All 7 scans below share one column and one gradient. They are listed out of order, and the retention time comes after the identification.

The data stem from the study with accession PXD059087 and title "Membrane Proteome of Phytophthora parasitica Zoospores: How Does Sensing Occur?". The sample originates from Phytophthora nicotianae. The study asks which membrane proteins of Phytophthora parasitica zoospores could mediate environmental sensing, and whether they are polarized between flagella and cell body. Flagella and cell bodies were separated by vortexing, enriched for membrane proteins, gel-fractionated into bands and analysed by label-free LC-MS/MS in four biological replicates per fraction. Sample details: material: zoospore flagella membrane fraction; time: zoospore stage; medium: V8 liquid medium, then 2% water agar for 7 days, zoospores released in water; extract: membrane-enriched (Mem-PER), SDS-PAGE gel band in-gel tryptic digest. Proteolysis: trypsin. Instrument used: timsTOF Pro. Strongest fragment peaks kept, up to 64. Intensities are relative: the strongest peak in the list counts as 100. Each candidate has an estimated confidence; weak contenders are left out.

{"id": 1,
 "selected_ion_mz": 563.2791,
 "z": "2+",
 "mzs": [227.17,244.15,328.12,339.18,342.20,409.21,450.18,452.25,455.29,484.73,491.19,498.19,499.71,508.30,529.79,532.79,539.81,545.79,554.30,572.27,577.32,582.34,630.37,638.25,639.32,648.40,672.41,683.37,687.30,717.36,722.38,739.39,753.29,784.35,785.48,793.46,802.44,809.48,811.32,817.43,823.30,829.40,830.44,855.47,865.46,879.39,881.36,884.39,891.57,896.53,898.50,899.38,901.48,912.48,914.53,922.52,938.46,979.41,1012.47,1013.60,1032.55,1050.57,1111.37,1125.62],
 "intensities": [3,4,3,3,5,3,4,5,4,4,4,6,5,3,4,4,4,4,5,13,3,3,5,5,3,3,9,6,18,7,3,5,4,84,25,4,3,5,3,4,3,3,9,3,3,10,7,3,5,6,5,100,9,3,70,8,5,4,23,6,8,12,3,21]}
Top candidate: LLDPDYFDK
Est. probability: 0.99
Assigned peaks: 899.38 -> y_7; 784.35 -> y_6; 1012.47 -> y_8; 687.30 -> y_5; 572.27 -> y_4; 881.36 -> y_7-H2O; 638.25 -> internal PDYFD; 342.20 -> b_3; 409.21 -> y_3; 227.17 -> b_2; 328.12 -> internal DPD
RT: 28.4 min

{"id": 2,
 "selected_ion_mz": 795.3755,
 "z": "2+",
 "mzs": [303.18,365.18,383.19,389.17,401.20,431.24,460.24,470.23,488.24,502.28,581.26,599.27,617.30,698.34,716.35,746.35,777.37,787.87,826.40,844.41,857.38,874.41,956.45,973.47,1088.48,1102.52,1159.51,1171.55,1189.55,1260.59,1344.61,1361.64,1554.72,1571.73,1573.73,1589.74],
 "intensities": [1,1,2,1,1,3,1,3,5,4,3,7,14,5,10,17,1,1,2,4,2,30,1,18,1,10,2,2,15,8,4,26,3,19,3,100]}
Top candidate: EVTASEVQEDAQQR
Est. probability: 0.99
Assigned peaks: 1589.74 -> precursor; 874.41 -> y_7; 1361.64 -> y_12; 973.47 -> y_8; 746.35 -> y_6; 1189.55 -> y_10; 1102.52 -> y_9; 716.35 -> b_7; 1260.59 -> y_11; 599.27 -> b_6-H2O; 698.34 -> b_7-H2O; 488.24 -> b_5; 844.41 -> b_8; 1344.61 -> y_12-NH3; 502.28 -> y_4; 431.24 -> y_3; 470.23 -> b_5-H2O; 1171.55 -> y_10-H2O; 383.19 -> b_4-H2O; 826.40 -> b_8-H2O; 857.38 -> y_7-NH3; 1088.48 -> b_10; 389.17 -> internal TASE; 303.18 -> y_2; 401.20 -> b_4; 956.45 -> y_8-NH3; 460.24 -> a_5
RT: 13.0 min

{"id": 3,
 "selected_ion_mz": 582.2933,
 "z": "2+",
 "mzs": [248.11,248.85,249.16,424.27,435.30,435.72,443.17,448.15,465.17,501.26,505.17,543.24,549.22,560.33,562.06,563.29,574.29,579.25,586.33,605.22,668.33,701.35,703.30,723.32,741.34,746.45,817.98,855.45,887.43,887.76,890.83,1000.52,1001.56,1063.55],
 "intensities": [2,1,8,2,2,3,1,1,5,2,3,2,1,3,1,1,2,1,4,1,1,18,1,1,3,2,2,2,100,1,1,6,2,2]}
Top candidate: YIWDYYLK
Est. probability: 0.99
Assigned peaks: 887.43 -> y_6; 701.35 -> y_5; 1000.52 -> y_7; 586.33 -> y_4; 723.32 -> b_5-H2O
RT: 35.2 min

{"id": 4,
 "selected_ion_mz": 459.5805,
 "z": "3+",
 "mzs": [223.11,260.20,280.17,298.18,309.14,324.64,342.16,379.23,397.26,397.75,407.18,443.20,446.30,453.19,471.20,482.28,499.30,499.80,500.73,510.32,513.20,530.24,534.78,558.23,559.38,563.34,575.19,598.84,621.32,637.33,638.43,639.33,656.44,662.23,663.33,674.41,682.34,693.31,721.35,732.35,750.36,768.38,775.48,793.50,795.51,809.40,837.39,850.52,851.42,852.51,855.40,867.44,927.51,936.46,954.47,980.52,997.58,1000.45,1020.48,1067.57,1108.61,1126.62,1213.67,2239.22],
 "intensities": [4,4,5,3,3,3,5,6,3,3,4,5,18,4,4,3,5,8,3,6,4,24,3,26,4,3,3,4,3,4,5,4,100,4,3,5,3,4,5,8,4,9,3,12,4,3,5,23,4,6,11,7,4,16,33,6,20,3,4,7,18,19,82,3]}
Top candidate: YSEFGHPLSVLK
Est. probability: 0.99
Assigned peaks: 656.44 -> y_6; 1213.67 -> y_11; 850.52 -> y_8; 997.58 -> y_9; 1126.62 -> y_10; 1108.61 -> y_10-H2O; 446.30 -> y_4; 793.50 -> y_7; 342.16 -> internal FGH; 499.30 -> y_9(2+); 638.43 -> y_6-H2O; 260.20 -> y_2; 559.38 -> y_5; 471.20 -> internal EFGH; 223.11 -> a_2; 298.18 -> internal PLS; 775.48 -> y_7-H2O; 397.26 -> y_7(2+); 500.73 -> b_9-H2O(2+); 1000.45 -> b_9-H2O
RT: 24.7 min

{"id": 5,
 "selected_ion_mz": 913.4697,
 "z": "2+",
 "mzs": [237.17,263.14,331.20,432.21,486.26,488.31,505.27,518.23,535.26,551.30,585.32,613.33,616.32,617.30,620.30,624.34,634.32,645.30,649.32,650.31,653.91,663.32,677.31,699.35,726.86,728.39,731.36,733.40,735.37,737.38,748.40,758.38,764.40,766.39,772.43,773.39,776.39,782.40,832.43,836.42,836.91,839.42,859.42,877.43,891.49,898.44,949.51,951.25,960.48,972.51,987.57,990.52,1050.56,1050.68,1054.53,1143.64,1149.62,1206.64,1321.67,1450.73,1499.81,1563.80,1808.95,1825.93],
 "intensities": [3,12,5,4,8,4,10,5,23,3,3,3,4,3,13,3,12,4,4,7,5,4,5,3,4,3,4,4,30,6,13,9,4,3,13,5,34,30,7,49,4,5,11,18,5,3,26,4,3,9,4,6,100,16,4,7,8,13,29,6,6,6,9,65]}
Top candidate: YVLEDGVTLTTVGM[+15.9949]SPK
Est. probability: 0.99
Assigned peaks: 1050.56 -> y_10; 1825.93 -> precursor; 836.42 -> y_8; 776.39 -> b_7; 735.37 -> y_7; 782.40 -> y_15(2+); 1321.67 -> y_13; 949.51 -> y_9; 535.26 -> y_5; 877.43 -> b_8; 1206.64 -> y_12; 748.40 -> a_7; 620.30 -> b_5; 263.14 -> b_2; 634.32 -> y_6; 859.42 -> b_8-H2O; 505.27 -> b_4; 972.51 -> b_9-H2O; 758.38 -> b_7-H2O; 1149.62 -> y_11; 1563.80 -> y_15; 990.52 -> b_9; 1499.81 -> y_15-CH4SO; 1450.73 -> y_14; 677.31 -> b_6; 331.20 -> y_3; 773.39 -> y_15-H2O(2+); 518.23 -> y_5-NH3; 616.32 -> y_6-H2O; 649.32 -> a_6; 617.30 -> y_6-NH3
RT: 30.3 min

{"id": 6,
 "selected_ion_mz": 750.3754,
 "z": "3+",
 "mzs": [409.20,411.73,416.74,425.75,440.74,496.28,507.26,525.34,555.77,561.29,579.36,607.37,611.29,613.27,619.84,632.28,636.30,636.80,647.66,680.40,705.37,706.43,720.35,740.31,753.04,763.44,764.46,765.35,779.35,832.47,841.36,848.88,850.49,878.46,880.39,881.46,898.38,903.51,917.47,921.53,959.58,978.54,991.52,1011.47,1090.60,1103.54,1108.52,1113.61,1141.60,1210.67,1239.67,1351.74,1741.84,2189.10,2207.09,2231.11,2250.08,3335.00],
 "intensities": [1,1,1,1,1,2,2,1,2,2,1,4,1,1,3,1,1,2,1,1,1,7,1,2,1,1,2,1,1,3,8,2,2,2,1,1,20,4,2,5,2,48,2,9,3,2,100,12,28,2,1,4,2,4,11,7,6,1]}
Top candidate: GTVHIVVGSAGYPLGTEDFSDK
Est. probability: 0.99
Assigned peaks: 1108.52 -> y_10; 978.54 -> b_11; 1141.60 -> b_12; 898.38 -> y_8; 1113.61 -> a_12; 1011.47 -> y_9; 841.36 -> y_7; 706.43 -> b_7; 921.53 -> b_10; 607.37 -> b_6; 1351.74 -> b_14; 903.51 -> b_10-H2O; 619.84 -> b_13(2+); 832.47 -> b_9-H2O; 850.49 -> b_9; 636.80 -> y_11(2+)+i; 1741.84 -> y_17; 740.31 -> y_6; 636.30 -> y_11(2+); 416.74 -> b_9-H2O(2+); 763.44 -> b_8; 425.75 -> b_9(2+)
RT: 29.9 min

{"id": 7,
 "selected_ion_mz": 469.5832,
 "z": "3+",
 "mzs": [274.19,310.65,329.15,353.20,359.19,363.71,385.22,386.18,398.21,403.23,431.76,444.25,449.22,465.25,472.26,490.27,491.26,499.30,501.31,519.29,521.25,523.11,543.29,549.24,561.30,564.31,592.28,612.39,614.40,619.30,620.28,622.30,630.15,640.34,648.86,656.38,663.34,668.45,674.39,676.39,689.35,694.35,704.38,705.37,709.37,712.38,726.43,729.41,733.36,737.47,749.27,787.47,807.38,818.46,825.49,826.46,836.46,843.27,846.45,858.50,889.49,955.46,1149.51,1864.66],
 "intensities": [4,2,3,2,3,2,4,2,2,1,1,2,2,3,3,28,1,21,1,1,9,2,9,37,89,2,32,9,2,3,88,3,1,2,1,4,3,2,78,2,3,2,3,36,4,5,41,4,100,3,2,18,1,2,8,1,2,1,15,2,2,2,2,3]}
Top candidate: RGDGYALLASEVR
Est. probability: 0.99
Assigned peaks: 733.36 -> b_7; 561.30 -> y_5; 620.28 -> b_6; 674.39 -> y_6; 549.24 -> b_5; 705.37 -> a_7; 592.28 -> a_6; 490.27 -> y_4; 787.47 -> y_7; 846.45 -> b_8; 543.29 -> y_5-H2O; 521.25 -> a_5; 274.19 -> y_2; 656.38 -> y_6-H2O; 385.22 -> y_3-H2O; 329.15 -> b_3; 472.26 -> y_4-H2O; 818.46 -> a_8; 858.50 -> y_8; 386.18 -> b_4; 310.65 -> b_6(2+); 403.23 -> y_3
RT: 22.3 min